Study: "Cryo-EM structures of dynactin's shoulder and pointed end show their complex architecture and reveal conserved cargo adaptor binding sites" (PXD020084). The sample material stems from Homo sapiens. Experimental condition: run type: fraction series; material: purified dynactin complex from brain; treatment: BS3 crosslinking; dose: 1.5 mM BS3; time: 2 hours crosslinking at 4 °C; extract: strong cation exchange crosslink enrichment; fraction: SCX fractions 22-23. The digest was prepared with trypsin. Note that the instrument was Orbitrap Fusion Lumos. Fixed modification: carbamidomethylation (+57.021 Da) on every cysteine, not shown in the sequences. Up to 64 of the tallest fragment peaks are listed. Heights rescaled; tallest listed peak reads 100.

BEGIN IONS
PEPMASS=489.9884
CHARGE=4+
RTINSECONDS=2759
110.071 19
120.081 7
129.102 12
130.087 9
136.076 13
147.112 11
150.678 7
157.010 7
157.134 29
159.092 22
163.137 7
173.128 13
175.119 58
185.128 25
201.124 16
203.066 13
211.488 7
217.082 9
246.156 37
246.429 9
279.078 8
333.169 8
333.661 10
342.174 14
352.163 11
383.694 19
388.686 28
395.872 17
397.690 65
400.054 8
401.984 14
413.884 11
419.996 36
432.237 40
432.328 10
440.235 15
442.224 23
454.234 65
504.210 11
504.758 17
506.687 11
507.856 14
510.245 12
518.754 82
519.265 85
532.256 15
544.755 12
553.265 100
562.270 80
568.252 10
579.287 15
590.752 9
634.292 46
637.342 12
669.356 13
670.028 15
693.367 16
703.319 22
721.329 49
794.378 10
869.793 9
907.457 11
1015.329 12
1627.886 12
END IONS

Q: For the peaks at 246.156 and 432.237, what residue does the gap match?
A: Between the peaks lies a gap of 186.081, matching tryptophan (W), for which the residue mass is 186.079.

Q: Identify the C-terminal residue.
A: Arginine, written R.

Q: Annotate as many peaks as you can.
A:
- 175.119: y1
- 246.156: y2
- 432.237: y3
- 519.265: y4
- 634.292: y5
- 721.329: y6
- 442.224: b4
- 579.287: b5
- 333.661: b6²⁺
- 794.378: b7
- 397.690: b7²⁺
- 907.457: b8
- 454.234: b8²⁺
- 518.754: b9²⁺
- 562.270: b10²⁺
- 703.319: y6-H2O
- 352.163: y6-H2O²⁺
- 388.686: b7-H2O²⁺
- 510.245: b9-NH3²⁺
- 553.265: b10-H2O²⁺
- 173.128: SL-CO internal
- 201.124: SL internal
- 203.066: SD internal
- 217.082: ES internal
- 110.071: Imm-H
- 159.092: Imm-W

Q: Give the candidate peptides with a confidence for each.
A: {"RGPMHSQLESLSDSWAR": "99%"}

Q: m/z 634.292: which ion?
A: Peak m/z 634.292 -> y5: the last 5 residues (DSWAR), charge 1+.

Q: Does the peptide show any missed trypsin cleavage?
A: 1, C-terminal to R1.